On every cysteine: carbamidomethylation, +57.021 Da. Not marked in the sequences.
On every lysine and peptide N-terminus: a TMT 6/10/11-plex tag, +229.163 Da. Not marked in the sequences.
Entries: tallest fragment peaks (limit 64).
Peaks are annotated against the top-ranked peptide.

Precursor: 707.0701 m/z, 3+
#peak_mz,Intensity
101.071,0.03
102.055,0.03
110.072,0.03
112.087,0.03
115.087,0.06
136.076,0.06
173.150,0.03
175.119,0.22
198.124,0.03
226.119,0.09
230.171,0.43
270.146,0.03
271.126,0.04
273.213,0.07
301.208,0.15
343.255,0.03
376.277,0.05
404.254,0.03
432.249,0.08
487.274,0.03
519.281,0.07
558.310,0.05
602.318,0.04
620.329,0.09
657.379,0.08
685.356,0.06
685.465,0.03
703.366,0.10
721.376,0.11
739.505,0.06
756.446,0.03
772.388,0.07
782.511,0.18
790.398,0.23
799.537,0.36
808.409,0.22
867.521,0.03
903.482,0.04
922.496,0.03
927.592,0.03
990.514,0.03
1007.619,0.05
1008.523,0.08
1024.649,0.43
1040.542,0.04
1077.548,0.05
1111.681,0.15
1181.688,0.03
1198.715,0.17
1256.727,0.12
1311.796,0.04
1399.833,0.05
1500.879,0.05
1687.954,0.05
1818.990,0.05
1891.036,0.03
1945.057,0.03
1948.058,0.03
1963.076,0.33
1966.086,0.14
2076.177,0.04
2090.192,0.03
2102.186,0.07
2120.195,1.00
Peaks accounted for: 175.119 (y1) | 799.537 (y5) | 927.592 (y6) | 1024.649 (y7) | 1111.681 (y8) | 1198.715 (y9) | 1311.796 (y10) | 1687.954 (y14) | 1818.990 (y15) | 301.208 (b1) | 432.249 (b2) | 519.281 (b3) | 620.329 (b4) | 721.376 (b5) | 808.409 (b6) | 1008.523 (b8) | 782.511 (y5-NH3) | 1007.619 (y7-NH3) | 1181.688 (y9-NH3) | 602.318 (b4-H2O) | 703.366 (b5-H2O) | 790.398 (b6-H2O) | 903.482 (b7-H2O) | 990.514 (b8-H2O) | 1077.548 (b9-H2O) | 273.213 (a1) | 404.254 (a2) | 198.124 (int PQ-CO) | 226.119 (int PQ) | 101.071 (Q immonium) | 112.087 (R-NH3 immonium) | 230.171 (cleaved tag)
Candidates, best first:
  AMSTTSISSPQPGKLR (secure, 99%)
PTMs: only the fixed ones; Monoisotopic mass: 2118.1873 Da; Share of listed intensity explained: 57%; Bonds covered: 12 of 15; Source protein: Drebrin-like protein (DBNL, Q9UJU6); Position in protein: 267-282; Species: Homo sapiens; Measured neutral mass: 2118.188 Da

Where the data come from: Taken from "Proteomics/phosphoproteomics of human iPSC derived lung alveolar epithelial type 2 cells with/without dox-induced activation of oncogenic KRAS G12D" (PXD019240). The sample was taken from Homo sapiens. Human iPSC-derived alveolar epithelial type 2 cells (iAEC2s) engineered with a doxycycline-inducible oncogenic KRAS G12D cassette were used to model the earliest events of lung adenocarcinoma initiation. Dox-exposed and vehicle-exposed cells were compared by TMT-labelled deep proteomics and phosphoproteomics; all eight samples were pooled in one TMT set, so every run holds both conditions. The sample: strain: iPSC line with NKX2-1 GFP and SFTPC tdTomato reporters; material: iPSC-derived alveolar epithelial type 2 cells; genotype: doxycycline-inducible KRAS G12D in AAVS1; extract: whole proteome; tmt mix: doxycycline vs vehicle. Peptides were generated by digestion with trypsin. The mass spectrometer was Q Exactive HF-X. Charge deconvolution was applied to those fragments whose charge was readable.